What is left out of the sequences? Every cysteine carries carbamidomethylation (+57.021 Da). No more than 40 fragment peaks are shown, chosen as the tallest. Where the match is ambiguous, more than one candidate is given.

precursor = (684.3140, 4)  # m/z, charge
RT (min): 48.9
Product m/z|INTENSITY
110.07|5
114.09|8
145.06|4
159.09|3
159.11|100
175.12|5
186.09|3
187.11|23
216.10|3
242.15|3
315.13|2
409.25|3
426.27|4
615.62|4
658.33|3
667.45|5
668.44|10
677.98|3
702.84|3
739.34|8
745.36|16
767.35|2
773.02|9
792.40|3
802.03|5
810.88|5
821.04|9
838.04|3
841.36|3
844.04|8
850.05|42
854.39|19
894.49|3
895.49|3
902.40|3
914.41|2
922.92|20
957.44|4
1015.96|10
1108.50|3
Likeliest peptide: SVSGSTGQWHSESGSFRPDSPGSGNAR (almost certain, 99%)
Molecular formula: C112H168N38O43 | Theoretical neutral mass: 2733.2127 Da | Mass error: +5.2 ppm | Cleavages seen: 14 of 26 | Precursor neutral mass: 2733.227 Da
Annotation:
175.12 y1
658.33 y7
745.36 y8
957.44 y10
702.84 y14(2+)
810.88 y16(2+)
854.39 y17(2+)
922.92 y18(2+)
615.62 y18(3+)
1015.96 y19(2+)
1108.50 y21(2+)
739.34 y21(3+)
773.02 y22(3+)
802.03 y23(3+)
821.04 y24(3+)
850.05 y25(3+)
187.11 b2
914.41 y18-NH3(2+)
159.11 a2
145.06 int SG
186.09 int GQ
110.07 imm(H)
159.09 imm(W)

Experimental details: organism=Homo sapiens. MS/MS fragmentation: HCD.